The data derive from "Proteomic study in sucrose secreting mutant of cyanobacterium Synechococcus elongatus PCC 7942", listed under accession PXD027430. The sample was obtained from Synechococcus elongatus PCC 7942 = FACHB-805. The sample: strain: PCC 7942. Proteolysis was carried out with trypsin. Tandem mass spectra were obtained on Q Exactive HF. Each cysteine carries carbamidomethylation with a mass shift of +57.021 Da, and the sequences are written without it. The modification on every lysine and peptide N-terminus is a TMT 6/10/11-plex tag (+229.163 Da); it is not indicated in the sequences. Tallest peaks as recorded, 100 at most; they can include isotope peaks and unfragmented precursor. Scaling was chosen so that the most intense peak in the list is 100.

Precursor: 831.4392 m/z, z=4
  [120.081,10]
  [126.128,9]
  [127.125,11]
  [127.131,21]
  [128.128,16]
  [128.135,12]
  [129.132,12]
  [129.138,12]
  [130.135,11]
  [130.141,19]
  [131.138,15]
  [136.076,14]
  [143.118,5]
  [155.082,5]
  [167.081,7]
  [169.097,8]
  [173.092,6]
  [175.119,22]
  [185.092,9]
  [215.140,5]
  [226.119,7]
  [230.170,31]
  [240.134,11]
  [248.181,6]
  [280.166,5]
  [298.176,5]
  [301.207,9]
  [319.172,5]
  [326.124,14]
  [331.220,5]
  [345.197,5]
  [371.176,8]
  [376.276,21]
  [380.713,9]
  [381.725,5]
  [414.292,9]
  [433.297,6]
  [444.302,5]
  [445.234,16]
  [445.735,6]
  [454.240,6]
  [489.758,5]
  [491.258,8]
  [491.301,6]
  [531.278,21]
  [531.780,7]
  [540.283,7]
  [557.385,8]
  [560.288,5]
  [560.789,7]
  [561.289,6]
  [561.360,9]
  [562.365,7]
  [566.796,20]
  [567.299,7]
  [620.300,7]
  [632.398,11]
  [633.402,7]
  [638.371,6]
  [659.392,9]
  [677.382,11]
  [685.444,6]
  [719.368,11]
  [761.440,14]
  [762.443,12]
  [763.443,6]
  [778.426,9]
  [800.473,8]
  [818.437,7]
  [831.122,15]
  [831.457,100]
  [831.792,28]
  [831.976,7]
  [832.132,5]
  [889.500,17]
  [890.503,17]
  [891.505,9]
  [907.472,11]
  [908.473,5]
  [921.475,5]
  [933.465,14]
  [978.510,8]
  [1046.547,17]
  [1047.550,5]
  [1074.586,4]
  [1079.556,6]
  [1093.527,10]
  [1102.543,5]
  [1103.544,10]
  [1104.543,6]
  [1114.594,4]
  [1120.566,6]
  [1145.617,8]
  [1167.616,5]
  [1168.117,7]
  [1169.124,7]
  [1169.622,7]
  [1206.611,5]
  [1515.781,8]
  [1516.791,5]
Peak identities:
ion	m/z
y1	175.119
y3	319.172
y5	491.258
y6	620.300
y7	719.368
y8	818.437
y9	933.465
y10	1046.547
y11	1145.617
y15	1515.781
b5	677.382
b6	778.426
b7	907.472
b8	978.510
b9	1079.556
PAA internal	240.134
PAAM internal	371.176
immonium Y	136.076
intact tag	230.170
reporter	126.128
reporter	127.125
reporter	127.131
reporter	128.128
reporter	128.135
reporter	129.132
reporter	129.138
reporter	130.135
reporter	130.141
reporter	131.138
b7 iso1	908.473
y10 iso1	1047.550
y15 iso1	1516.791
Ranked matches:
* VYGGATEATAATLTGITPAAMVLDVVEATGSR (0.99)
Modified residues: only the fixed ones | Formula: C141[13C]4H241N36[15N]O49S | Precursor error: -1.6 ppm | Explained intensity: 36% | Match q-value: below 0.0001 | Protein: DUF2470 domain-containing protein (Synpcc7942_2403, Q31KI6) | Residues: 31-62 | Species: Synechococcus elongatus | Order not shown by the fragments: V1-A5, A10-T17, P18-M21, A28-T29, G30-S31